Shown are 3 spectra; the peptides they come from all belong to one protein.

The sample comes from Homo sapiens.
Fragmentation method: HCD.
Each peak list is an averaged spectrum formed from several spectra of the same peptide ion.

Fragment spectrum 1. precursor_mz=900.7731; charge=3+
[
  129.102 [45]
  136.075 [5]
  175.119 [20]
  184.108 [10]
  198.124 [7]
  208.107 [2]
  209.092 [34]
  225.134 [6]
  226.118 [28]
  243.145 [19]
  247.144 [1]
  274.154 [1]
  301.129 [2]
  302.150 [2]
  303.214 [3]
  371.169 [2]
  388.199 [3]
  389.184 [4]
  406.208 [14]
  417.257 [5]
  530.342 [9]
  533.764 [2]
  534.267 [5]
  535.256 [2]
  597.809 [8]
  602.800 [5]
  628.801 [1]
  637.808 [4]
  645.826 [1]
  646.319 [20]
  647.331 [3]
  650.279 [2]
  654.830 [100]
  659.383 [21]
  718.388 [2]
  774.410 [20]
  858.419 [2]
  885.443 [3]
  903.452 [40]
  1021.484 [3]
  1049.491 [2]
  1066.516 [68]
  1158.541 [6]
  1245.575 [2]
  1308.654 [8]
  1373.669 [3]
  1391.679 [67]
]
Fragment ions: 654.83 [y10(2+)], 1066.52 [y8], 903.45 [y7], 659.38 [y5], 175.12 [y1], 646.32 [y10-NH3(2+)], 774.41 [y6], 243.15 [internal KN], 406.21 [internal NKY], 530.34 [y4], 1308.65 [y10], 597.81 [y9(2+)], 417.26 [y3], 303.21 [y2], 885.44 [y7-H2O], 533.76 [y8(2+)], 1049.49 [y8-NH3], 535.26 [internal NKYE], 645.83 [y10-H2O(2+)]
Plausible peptides:
  RNM(ox)QDLVEDFKNKYEDEINKR [near certain, 99%]

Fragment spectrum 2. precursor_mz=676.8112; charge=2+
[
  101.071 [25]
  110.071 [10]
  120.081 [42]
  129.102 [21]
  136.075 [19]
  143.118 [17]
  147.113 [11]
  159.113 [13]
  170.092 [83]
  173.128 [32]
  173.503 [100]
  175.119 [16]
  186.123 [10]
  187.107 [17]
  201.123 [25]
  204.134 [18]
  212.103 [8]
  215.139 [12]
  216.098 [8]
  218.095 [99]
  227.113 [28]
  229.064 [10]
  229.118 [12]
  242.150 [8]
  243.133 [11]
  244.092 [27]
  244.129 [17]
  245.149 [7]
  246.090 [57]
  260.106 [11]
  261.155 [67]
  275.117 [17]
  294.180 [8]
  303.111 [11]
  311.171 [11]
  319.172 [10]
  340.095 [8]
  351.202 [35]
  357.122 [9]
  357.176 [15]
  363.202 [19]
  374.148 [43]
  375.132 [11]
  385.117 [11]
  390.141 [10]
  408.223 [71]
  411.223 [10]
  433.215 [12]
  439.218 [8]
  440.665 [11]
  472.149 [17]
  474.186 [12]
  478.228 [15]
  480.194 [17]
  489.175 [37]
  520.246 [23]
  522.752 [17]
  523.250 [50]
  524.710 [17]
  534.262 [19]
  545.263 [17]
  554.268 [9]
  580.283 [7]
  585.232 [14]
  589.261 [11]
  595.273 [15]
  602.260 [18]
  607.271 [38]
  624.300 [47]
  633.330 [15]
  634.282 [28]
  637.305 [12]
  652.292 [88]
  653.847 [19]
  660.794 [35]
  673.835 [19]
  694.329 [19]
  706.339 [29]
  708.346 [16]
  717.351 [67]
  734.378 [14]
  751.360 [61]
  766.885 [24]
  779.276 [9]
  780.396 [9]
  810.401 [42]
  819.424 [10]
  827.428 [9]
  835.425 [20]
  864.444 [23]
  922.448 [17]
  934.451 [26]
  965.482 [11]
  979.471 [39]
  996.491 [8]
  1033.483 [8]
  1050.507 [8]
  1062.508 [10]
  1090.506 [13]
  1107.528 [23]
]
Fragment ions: 218.10 [a2], 652.29 [y5], 408.22 [y3], 261.16 [y2], 751.36 [y6], 246.09 [b2], 523.25 [y4], 374.15 [b3], 120.08 [imm F], 979.47 [y8], 489.18 [b4], 634.28 [y5-H2O], 101.07 [imm Q], 520.25 [internal EDFK], 1107.53 [y9], 864.44 [y7], 602.26 [b5], 472.15 [b4-NH3], 244.13 [y2-NH3], 545.26 [y9-H2O(2+)], 357.18 [internal QDL], 585.23 [b5-NH3], 1090.51 [y9-NH3], 375.13 [internal MQD], 229.06 [b2-NH3], 357.12 [b3-NH3], 554.27 [y9(2+)]
Plausible peptides:
  NMQDLVEDFKN [near certain, 99%]

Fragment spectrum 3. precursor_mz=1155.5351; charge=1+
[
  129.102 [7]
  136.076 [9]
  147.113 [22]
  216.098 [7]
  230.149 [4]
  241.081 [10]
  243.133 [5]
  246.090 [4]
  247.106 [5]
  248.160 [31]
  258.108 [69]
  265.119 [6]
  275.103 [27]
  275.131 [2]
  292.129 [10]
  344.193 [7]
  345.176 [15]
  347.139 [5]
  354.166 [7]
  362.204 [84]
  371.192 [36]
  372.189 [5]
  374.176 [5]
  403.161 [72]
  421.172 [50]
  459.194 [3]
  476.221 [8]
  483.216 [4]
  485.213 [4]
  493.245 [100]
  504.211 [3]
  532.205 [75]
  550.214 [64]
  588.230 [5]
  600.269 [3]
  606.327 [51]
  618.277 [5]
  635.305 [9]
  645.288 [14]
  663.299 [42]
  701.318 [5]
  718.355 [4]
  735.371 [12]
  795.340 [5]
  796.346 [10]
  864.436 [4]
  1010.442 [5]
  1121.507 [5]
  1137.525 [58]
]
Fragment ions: 493.25 [y4], 362.20 [y3], 532.21 [b4-H2O], 258.11 [internal QE], 550.21 [b4], 1137.53 [precursor-H2O], 606.33 [y5], 421.17 [b3], 663.30 [b5], 371.19 [internal QEL], 248.16 [y2], 147.11 [y1], 645.29 [b5-H2O], 735.37 [y6], 292.13 [internal YQ], 136.08 [imm Y], 635.31 [a5], 476.22 [y4-NH3], 344.19 [y3-H2O], 129.10 [y1-H2O], 216.10 [internal NT], 265.12 [a2], 243.13 [internal EL], 372.19 [internal QEL+i], 347.14 [internal MNT], 374.18 [internal ELM], 230.15 [y2-H2O], 246.09 [internal MN]
Plausible peptides:
  EYQELMNTK [near certain, 99%]

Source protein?
Keratin, type II cytoskeletal 5 (KRT5, P13647).

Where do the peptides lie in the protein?
RNMQDLVEDFKNKYEDEINKR (245-265), NMQDLVEDFKN (246-256), EYQELMNTK (452-460).

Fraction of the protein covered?
30 of the 590 residues, or 5%.